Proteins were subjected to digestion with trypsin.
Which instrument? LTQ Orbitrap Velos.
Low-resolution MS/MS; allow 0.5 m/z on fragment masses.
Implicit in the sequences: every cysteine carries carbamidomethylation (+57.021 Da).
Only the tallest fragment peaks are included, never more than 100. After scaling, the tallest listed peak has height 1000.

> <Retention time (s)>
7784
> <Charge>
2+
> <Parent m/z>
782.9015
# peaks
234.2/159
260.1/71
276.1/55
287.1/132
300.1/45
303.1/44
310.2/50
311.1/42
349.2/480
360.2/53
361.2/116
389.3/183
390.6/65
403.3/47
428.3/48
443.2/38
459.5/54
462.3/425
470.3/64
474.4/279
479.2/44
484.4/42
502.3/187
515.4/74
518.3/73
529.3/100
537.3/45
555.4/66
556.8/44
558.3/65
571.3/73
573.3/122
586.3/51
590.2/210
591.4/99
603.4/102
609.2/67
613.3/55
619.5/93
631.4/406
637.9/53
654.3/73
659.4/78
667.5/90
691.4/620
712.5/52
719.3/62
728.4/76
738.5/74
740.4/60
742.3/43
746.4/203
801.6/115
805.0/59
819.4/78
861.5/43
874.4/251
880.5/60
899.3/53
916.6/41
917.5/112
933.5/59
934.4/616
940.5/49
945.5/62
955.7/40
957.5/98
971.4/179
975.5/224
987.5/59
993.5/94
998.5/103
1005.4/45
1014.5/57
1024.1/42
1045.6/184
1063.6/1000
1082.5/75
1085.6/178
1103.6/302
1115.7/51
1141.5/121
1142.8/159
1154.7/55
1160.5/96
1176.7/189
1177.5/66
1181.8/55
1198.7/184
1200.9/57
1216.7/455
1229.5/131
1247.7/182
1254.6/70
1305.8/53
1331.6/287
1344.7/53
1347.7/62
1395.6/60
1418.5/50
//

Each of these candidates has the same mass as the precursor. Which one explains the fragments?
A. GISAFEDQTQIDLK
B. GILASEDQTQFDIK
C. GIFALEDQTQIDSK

(C)

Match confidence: confident
Peaks accounted for:
234.2	y2 +SK
349.2	y3 +D
462.3	y4 +I
590.2	y5 +Q
691.4	y6 +T
819.4	y7 +Q
934.4	y8 +D
1063.6	y9 +E
1176.7	y10 +L
1247.7	y11 +A
389.3	b4
502.3	b5 +L
631.4	b6 +E
746.4	b7 +D
874.4	b8 +Q
975.5	b9 +T
1103.6	b10 +Q
1216.7	b11 +I
1331.6	b12 +D
573.3	y5-NH3
917.5	y8-NH3
300.1	b3-H2O
484.4	b5-H2O
613.3	b6-H2O
728.4	b7-H2O
957.5	b9-H2O
1085.6	b10-H2O
1198.7	b11-H2O
361.2	a4
474.4	a5
603.4	a6